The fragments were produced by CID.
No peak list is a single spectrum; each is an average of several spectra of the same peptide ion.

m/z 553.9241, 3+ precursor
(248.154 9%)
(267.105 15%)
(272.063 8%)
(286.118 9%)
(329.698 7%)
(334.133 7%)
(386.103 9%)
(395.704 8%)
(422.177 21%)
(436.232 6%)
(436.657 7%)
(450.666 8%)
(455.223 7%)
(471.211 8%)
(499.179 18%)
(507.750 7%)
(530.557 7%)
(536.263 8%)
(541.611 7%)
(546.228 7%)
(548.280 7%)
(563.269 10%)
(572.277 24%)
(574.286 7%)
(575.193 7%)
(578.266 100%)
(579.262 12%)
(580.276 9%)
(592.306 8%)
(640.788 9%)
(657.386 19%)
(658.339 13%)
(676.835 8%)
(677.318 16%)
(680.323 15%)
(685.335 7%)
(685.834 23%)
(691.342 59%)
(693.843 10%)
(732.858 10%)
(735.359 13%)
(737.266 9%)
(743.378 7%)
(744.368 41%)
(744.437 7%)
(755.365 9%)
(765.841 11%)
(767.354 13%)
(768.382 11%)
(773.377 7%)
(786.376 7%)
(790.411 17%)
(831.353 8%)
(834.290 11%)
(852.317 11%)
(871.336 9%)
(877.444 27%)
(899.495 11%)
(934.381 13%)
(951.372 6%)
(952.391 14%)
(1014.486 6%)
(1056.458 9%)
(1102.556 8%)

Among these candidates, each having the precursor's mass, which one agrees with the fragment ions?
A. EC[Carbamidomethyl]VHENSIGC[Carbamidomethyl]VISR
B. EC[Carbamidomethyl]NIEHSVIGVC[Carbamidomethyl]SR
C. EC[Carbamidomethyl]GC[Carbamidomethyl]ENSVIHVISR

EC[Carbamidomethyl]NIEHSVIGVC[Carbamidomethyl]SR, labeled B. The b and y ion matches total 3 for A, 11 for B and 2 for C.

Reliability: almost certain
Explained peaks:
- y3, 422.177
- y5, 578.266
- y6, 691.342
- y7, 790.411
- y7^2, 395.704
- y8, 877.444
- y9, 1014.486
- y9^2, 507.750
- y10^2, 572.277
- y12^2, 685.834
- y13^2, 765.841
- y7-17, 773.377
- y10-18^2, 563.269
- y12-18^2, 676.835
- y12-17^2, 677.318
- b2-18, 272.063
- b3-18, 386.103
- b4-18, 499.179
- b7-18, 852.317
- b8-18, 951.372
- b8-17, 952.391
- int. EH, 267.105
- y5+i, 579.262